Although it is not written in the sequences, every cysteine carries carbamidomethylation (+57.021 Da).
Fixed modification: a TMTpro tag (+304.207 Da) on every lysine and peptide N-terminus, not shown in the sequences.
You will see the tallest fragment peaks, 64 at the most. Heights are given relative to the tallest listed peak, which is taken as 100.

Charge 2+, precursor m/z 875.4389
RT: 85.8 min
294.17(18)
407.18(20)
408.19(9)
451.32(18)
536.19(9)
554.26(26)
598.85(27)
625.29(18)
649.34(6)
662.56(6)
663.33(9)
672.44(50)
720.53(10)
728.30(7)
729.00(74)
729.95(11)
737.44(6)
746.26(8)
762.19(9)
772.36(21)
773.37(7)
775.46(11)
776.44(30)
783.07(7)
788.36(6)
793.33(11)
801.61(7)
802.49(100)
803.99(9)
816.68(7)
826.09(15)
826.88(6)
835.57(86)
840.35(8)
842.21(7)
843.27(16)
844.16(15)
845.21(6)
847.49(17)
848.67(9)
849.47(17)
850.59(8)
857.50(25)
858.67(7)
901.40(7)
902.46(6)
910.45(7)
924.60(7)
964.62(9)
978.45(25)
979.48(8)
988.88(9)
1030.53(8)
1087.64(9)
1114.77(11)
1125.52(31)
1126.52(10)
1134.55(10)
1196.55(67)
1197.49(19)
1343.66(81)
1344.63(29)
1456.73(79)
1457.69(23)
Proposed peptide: TATAAEEFAFLM[+15.9949]Q
How sure: near certain
Other possibilities: none
Molecular formula: C72[13C]7H121N15[15N]2O25S
Theoretical neutral mass: 1748.8616 Da
Mass error: +1.0 ppm
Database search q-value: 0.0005
Organism: Homo sapiens
Precursor neutral mass: 1748.863 Da
Specificity: one end was not made by the enzyme
Peaks accounted for: [(1343.66, "b10"), (1456.73, "b11"), (1196.55, "b9"), (1125.52, "b8"), (1344.63, "y12"), (554.26, "y4"), (978.45, "b7"), (1457.69, "b11 isotope"), (772.36, "y6"), (407.18, "y3"), (1197.49, "b9 isotope"), (294.17, "y2"), (625.29, "y5"), (849.47, "b6"), (720.53, "b5"), (1126.52, "b8 isotope"), (536.19, "y4-H2O"), (1030.53, "y8"), (850.59, "b6 isotope"), (979.48, "b7 isotope"), (901.40, "y7"), (773.37, "y6 isotope"), (649.34, "b4")]

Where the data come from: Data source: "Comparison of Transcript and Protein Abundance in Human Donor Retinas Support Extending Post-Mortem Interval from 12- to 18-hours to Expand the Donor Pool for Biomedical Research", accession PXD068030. Biological source: Homo sapiens. Retina punches were lysed in SDS/TEAB by bead beating and sonication, then S-Trap trypsin digested and TMTpro 16-plex labelled. The mixture was split into 20 online high-pH fractions, then run on low-pH 140-min RP LC on an Orbitrap Eclipse with SPS-MS3. The sample: material: retina (macular punch inferior to fovea); mixed in multiplex: post-mortem interval 12 h and 18 h, 7 donors; fraction: high pH fraction 21% acetonitrile. The proteins had been digested by trypsin. MS instrument: Orbitrap Eclipse | fragmentation: CID. The fragment scans are low resolution (about ±0.5 m/z).